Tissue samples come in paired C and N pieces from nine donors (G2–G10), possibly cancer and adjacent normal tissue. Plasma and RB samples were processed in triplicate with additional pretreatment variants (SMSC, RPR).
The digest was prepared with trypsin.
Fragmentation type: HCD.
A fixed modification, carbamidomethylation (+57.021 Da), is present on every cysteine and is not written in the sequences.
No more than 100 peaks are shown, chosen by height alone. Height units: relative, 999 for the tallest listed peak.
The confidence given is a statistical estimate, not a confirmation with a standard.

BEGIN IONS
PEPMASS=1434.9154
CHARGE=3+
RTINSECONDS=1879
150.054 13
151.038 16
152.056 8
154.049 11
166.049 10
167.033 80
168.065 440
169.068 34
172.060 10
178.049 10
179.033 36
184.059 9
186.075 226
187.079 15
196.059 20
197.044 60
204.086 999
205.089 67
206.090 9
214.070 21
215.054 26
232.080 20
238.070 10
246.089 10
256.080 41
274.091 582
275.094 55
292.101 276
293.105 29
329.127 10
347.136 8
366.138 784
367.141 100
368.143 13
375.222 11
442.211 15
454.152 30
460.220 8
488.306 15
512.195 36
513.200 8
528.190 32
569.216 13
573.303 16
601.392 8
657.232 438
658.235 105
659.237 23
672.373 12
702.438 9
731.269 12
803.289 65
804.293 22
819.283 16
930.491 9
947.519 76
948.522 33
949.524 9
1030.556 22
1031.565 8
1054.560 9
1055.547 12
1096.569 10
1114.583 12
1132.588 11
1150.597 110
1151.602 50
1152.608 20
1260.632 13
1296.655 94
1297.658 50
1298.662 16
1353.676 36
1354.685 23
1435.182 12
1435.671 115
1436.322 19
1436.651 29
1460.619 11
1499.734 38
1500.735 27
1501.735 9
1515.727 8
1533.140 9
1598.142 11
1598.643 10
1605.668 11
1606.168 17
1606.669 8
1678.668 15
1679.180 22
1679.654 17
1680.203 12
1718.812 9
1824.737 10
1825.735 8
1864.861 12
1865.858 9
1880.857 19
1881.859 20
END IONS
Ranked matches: {"NMTLLVEK carrying about 3355 Da of N-glycan of unsettled composition": "highly likely, 90%"}
Precursor neutral mass: 4301.724 Da
Fragment matches: 168.065 [HexNAc-2H2O oxonium]; 169.068 [HexNAc-2H2O oxonium 13C]; 186.075 [HexNAc-H2O oxonium]; 187.079 [HexNAc-H2O oxonium 13C]; 204.086 [HexNAc oxonium]; 205.089 [HexNAc oxonium 13C]; 206.090 [HexNAc oxonium 13C2]; 274.091 [NeuAc-H2O oxonium]; 275.094 [NeuAc-H2O oxonium 13C]; 292.101 [NeuAc oxonium]; 293.105 [NeuAc oxonium 13C]; 366.138 [HexHexNAc oxonium]; 367.141 [HexHexNAc oxonium 13C]; 368.143 [HexHexNAc oxonium 13C2]; 375.222 [y3]; 442.211 [b4-18]; 488.306 [y4]; 528.190 [Hex2HexNAc oxonium]; 573.303 [b5]; 657.232 [HexHexNAcNeuAc oxonium]; 658.235 [HexHexNAcNeuAc oxonium 13C]; 659.237 [HexHexNAcNeuAc oxonium 13C2]; 672.373 [b6]; 947.519 [Y0]; 948.522 [Y0 13C]; 949.524 [Y0 13C2]; 1150.597 [Y1]; 1151.602 [Y1 13C]; 1152.608 [Y1 13C2]; 1353.676 [Y2]; 1354.685 [Y2 13C]